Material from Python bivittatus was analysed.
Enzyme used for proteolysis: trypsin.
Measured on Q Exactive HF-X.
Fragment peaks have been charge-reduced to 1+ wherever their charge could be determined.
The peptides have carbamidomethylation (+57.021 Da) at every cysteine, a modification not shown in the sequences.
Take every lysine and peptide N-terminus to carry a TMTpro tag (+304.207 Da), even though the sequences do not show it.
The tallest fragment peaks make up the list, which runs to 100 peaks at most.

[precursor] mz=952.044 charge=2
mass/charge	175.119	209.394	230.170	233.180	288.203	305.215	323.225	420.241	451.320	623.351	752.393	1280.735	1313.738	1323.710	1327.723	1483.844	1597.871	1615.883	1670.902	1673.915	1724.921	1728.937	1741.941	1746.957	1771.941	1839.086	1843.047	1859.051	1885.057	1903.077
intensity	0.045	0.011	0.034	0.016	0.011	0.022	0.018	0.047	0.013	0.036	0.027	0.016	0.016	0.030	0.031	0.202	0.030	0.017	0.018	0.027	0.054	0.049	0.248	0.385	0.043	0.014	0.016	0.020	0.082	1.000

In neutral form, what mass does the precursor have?
Multiplying (m/z − 1.00728) by 2 gives a neutral mass of 1902.073 Da.

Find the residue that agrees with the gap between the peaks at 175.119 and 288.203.
A gap of 113.084 fits leucine or isoleucine (L/I), residue mass 113.084.

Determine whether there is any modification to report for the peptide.
No.

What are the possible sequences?
DGIKEETFSLR - 99%

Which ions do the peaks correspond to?
mz,ion
175.119,y1
288.203,y2
623.351,y5
752.393,y6
1313.738,y8
1483.844,y10
420.241,b1
1280.735,b6
1615.883,b9
1597.871,b9-H2O
1903.077,prec
305.215,tag ion

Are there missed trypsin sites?
1, C-terminal to K4.

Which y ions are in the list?
y1, y2, y5, y6, y8 and y10.

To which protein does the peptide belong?
Proteasome subunit beta (PSMB1, A0A9F2R961), residues 227 to 237.